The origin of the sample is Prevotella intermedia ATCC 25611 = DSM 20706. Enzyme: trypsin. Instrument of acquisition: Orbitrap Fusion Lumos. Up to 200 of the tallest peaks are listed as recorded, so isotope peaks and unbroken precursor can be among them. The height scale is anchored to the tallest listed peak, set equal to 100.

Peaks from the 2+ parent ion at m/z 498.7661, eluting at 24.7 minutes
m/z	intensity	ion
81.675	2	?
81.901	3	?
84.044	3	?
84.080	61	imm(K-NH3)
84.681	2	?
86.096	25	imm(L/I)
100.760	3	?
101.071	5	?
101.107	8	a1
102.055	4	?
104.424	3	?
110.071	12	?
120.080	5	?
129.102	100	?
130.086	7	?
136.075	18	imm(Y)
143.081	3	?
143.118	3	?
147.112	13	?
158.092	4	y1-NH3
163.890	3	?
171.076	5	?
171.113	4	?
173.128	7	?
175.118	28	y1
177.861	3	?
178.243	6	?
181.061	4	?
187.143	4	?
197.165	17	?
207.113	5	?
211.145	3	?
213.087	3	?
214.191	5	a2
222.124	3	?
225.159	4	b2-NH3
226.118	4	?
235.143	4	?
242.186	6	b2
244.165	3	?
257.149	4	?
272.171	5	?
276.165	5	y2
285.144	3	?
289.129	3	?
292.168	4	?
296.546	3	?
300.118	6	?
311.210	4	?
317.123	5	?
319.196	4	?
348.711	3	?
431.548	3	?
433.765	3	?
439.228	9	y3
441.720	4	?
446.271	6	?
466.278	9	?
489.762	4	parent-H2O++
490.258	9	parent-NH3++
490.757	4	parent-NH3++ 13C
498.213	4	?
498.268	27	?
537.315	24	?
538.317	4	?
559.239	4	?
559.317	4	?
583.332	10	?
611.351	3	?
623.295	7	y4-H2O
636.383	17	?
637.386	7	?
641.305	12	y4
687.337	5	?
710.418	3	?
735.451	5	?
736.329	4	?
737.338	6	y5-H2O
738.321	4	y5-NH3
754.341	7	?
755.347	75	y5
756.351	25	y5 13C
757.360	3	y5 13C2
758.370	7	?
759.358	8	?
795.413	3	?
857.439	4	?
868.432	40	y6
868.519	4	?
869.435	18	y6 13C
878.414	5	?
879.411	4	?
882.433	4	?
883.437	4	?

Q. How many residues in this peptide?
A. 7 amino acid residues.

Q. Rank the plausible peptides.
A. KINW[Oxidation]YTR
Probability correct: 90%
Not ruled out: none

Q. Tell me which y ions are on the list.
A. y1, y2, y3, y4, y5 and y6.

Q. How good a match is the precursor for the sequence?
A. With a calculated m/z of 498.7667, the error comes to -1.2 ppm.